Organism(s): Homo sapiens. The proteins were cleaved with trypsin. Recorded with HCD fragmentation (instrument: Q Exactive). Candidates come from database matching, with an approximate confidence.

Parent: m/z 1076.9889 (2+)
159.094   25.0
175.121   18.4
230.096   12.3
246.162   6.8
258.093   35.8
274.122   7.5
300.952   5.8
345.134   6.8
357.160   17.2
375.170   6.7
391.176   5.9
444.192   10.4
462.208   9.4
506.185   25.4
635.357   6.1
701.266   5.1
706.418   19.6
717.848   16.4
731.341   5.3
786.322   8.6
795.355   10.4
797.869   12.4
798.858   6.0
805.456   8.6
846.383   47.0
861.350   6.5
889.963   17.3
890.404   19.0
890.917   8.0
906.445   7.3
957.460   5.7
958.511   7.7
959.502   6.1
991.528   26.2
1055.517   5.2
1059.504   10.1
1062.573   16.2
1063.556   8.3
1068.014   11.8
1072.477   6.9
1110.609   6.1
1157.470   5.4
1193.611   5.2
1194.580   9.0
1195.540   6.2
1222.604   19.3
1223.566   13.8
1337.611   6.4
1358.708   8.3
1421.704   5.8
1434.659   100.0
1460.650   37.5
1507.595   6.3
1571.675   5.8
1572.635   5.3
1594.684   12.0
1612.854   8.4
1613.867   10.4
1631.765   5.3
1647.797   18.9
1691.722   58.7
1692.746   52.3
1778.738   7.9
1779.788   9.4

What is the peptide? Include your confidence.
TSWSPC[Carbamidomethyl]PDC[Carbamidomethyl]AGEVAEFLAR, 0.99

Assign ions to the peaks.
  175.12 y1
  246.16 y2
  635.36 y5
  805.46 y7
  991.53 y9
  1062.57 y10
  1222.60 y11
  1337.61 y12
  1434.66 y13
  717.85 y13++
  1594.68 y14
  797.87 y14++
  1691.72 y15
  846.38 y15++
  375.17 b3
  462.21 b4
  357.16 b3-H2O
  444.19 b4-H2O
  701.27 b6-H2O
  230.10 internal PC[Carbamidomethyl]-CO
  258.09 internal PC[Carbamidomethyl]
  274.12 internal SW
  159.09 Imm-W

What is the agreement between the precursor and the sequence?
+12.9 ppm, based on a calculated m/z of 1076.9750.

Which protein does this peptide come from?
DNA dC->dU-editing enzyme APOBEC-3C (APOBEC3C, Q9NRW3), residues 92 to 110.

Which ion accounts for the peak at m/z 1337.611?
Ion y12 is the peak at m/z 1337.611: the last 12 residues (DCAGEVAEFLAR), charge 1+.

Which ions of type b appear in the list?
b3 and b4.